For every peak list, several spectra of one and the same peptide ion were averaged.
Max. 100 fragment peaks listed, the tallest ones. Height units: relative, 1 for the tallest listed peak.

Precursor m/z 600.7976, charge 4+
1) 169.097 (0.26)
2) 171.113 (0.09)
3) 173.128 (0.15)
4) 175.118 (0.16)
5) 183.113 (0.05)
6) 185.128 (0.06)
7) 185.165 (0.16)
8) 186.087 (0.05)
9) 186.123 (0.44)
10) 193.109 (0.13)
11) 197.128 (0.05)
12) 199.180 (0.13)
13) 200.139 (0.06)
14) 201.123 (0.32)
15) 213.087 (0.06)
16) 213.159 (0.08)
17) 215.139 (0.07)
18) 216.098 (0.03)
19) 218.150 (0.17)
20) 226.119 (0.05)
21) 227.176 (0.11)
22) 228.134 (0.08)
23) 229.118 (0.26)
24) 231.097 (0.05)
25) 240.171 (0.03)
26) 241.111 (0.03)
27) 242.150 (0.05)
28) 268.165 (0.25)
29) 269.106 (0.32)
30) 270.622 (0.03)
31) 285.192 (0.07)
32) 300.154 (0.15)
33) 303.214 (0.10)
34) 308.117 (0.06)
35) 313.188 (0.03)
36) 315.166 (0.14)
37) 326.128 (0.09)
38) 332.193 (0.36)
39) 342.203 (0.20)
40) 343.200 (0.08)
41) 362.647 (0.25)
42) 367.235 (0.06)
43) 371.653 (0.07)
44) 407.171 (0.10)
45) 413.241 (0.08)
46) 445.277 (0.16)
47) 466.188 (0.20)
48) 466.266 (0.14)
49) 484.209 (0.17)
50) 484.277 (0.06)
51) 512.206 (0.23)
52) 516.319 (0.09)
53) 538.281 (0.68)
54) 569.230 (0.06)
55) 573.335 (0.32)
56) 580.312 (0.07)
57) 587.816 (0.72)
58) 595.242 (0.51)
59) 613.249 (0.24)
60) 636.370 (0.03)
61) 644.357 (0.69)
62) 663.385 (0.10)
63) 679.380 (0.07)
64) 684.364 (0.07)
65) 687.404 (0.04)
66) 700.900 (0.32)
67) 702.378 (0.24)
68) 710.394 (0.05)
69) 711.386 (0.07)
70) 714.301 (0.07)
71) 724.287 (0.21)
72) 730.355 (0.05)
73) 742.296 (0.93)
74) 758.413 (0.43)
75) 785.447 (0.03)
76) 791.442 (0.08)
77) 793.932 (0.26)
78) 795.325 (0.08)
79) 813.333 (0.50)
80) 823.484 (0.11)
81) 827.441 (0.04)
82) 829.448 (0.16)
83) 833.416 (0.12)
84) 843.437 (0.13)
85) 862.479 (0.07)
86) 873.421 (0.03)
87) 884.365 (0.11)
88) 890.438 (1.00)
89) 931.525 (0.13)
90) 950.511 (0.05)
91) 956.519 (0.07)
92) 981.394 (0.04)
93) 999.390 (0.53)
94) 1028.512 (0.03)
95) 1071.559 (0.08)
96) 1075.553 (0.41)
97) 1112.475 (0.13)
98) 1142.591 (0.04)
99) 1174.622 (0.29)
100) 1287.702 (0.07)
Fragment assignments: y2 +AK at 218.150, y3 +N at 332.193, y4 +I at 445.277, y5 +A at 516.319, y6 +G at 573.335, y7 +E at 702.378, y8 +M at 833.416, y9 +G at 890.438, b2 +HM at 269.106, b3 +G at 326.128, b4 +W at 512.206, b5 +T at 613.249, b6 +E at 742.296, b6(2+) at 371.653, b7 +A at 813.333, b7(2+) at 407.171, b8 +A at 884.365, b9 +D at 999.390, b10 +L at 1112.475, y2-18 at 200.139, y2-17 at 201.123, y3-17 at 315.166, y7-18 at 684.364, y9-17 at 873.421, b3-18 at 308.117, b5-18 at 595.242, b6-18 at 724.287, b6-18(2+) at 362.647, b7-18 at 795.325, b9-18 at 981.394, a2 at 241.111, a4 at 484.209, a6 at 714.301, int. AI at 185.128, int. IV-28 at 185.165, int. NA at 186.087, int. LI-28 at 199.180, int. TE-18 at 213.087, int. IV at 213.159, int. LI at 227.176, int. IN at 228.134, int. DL at 229.118, int. TE at 231.097, int. GAI at 242.150, int. ADL at 300.154, int. DLI at 342.203, int. VK[+58.0055]G at 343.200, int. ADLI at 413.241
Call: HMGWTEAADLIVK[+58.0055]GMEGAINAK
Match confidence: 99%
Modifications: carboxymethylation on K13
Chemical formula: C104H166N28O33S2
Calculated monoisotopic mass: 2399.1614 Da
Matched intensity: 54%
Bonds covered: 17 of 21
Taxon: Escherichia coli
Order not fixed by the main ion series: H1-M2, I11-K13, A21-K22

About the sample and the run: The analysed material came from Escherichia coli. MS2 fragmentation method: HCD.